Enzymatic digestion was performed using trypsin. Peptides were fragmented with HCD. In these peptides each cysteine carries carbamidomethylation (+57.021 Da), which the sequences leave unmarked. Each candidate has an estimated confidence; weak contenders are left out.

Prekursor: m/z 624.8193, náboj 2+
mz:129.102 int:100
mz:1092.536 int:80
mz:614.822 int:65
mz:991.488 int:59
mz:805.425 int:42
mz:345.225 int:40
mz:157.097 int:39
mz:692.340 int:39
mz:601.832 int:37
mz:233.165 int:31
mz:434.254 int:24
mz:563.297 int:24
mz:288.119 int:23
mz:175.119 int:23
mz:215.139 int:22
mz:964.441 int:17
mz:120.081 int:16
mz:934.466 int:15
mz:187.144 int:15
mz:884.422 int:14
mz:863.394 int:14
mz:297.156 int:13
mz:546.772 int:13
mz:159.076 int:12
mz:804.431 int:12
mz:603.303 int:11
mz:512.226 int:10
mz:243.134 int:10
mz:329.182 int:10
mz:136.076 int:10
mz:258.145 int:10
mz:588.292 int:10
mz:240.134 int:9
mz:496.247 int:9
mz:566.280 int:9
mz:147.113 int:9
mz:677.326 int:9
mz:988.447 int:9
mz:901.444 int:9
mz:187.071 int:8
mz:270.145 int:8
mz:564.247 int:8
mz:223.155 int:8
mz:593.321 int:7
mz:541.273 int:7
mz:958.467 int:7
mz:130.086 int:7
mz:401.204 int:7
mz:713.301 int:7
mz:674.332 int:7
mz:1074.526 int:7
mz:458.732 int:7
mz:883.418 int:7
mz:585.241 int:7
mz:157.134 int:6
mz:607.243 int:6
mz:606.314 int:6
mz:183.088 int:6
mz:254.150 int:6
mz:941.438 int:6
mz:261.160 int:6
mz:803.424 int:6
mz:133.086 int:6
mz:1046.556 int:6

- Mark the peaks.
  147.113	y1 +K
434.254	y3 +MR
563.297	y4 +E
692.340	y5 +E
805.425	y6 +L
934.466	y7 +E
991.488	y8 +G
496.247	y8++
1092.536	y9 +T
546.772	y9++
157.097	b1 +[Carbamyl]-I
258.145	b2 +T
130.086	y1-NH3
674.332	y5-H2O
458.732	y7-H2O++
1074.526	y9-H2O
240.134	b2-H2O
297.156	b3-H2O
129.102	a1
159.076	TG internal
187.071	GE internal
215.139	EL-CO internal
243.134	EL internal
288.119	TGE internal
401.204	TGEL internal

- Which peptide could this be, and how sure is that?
  * [Carbamyl]-ITGELEEMRK: firm, 99%